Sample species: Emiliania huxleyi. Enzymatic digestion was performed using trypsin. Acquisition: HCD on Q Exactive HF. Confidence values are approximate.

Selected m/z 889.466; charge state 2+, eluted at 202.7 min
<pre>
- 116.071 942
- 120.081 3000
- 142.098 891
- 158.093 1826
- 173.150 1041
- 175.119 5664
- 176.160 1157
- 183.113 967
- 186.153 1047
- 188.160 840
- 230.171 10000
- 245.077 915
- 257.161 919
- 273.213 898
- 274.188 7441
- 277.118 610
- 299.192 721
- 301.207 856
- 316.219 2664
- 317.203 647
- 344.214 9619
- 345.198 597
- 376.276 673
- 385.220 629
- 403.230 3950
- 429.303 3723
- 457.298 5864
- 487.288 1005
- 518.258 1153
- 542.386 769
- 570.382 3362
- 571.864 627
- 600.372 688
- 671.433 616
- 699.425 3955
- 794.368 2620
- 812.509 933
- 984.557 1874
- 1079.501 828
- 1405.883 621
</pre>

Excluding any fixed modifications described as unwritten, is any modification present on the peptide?
Yes. On the peptide: a TMT 6/10/11-plex tag on the N-terminus.

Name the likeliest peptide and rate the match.
#1 (+229.16)-NLLELGDFEDEVR (confidence 0.99)

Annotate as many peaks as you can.
120.081 = immonium F, 158.093 = y1-NH3, 175.119 = y1, 230.171 = cleaved tag, 245.077 = ED internal, 257.161 = y2-NH3, 274.188 = y2, 277.118 = FE internal, 316.219 = a1, 344.214 = b1, 385.220 = y3-H2O, 403.230 = y3, 429.303 = a2, 457.298 = b2, 518.258 = y4, 542.386 = a3, 570.382 = b3, 671.433 = a4, 699.425 = b4, 794.368 = y6, 812.509 = b5, 984.557 = b7, 1079.501 = y9

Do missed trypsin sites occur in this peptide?
Missed sites: 0.

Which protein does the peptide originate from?
Glycerol-3-phosphate dehydrogenase [NAD(+)] (EHUX00137_LOCUS27917, A0A6V2T3N7), residues 45 to 57 (other genes whose proteins hold it: 1).